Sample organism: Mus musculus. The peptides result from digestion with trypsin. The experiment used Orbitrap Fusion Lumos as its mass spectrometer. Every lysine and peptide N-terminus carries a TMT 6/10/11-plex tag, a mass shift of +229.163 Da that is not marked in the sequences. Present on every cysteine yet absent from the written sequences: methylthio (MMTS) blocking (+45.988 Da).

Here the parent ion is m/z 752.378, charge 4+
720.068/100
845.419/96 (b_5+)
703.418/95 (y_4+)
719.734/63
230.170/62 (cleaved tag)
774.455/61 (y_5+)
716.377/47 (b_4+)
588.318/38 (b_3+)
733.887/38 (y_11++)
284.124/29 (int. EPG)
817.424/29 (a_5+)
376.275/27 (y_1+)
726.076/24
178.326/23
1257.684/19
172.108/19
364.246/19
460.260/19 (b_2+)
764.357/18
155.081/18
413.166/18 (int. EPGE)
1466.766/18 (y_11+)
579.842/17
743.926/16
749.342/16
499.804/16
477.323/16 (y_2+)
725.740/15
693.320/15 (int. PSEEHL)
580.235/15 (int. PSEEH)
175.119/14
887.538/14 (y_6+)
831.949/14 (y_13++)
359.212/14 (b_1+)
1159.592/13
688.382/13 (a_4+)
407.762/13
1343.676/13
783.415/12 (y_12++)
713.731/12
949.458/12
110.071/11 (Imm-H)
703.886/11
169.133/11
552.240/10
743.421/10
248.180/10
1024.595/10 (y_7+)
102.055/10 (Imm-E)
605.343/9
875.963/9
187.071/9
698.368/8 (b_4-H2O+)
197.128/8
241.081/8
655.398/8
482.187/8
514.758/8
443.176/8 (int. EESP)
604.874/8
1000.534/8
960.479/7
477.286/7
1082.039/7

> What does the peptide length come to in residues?
Peptide length = 23 residues.

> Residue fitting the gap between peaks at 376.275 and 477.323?
Difference 101.048, in line with threonine (T) (residue mass 101.048).

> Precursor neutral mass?
3005.483 Da, from (m/z − 1.00728) × 4.

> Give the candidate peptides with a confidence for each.
1) ETQQEPGEESPVPSEEHLAPETK	99%

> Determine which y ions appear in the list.
y1, y2, y4, y5, y6, y7, y11, y12 and y13.